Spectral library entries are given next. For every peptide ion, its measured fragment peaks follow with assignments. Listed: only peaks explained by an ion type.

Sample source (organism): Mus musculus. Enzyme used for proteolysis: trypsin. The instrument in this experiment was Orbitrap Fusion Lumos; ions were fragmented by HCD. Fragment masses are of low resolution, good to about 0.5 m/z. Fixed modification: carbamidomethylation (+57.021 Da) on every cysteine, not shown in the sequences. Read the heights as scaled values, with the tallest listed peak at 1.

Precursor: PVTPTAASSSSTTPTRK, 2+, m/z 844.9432
129.1 0.09 (y1-H2O)
147.1 0.10 (y1)
169.1 0.36 (a2)
197.2 0.46 (b2)
270.1 0.09 (a3)
280.1 0.05 (b3-H2O)
298.2 0.49 (b3)
484.3 0.05 (y4-NH3)
501.2 0.20 (y4)
502.2 0.08 (y4 isotope)
549.2 0.06 (b6-H2O)
597.3 0.04 (y12++)
602.3 0.07 (y5)
647.8 0.09 (y13++)
687.5 0.13 (y14-H2O++)
696.5 1.00 (y14++)
737.9 0.21 (y15-H2O++)
747.0 0.83 (y15++)
790.4 0.11 (y7)
836.1 0.53 (p-H2O++)
877.4 0.17 (y8)
964.5 0.12 (y9)
1051.5 0.04 (y10)
1391.6 0.22 (y14)
1392.6 0.08 (y14 isotope)
1492.8 0.05 (y15)
Assignment confidence: 0.99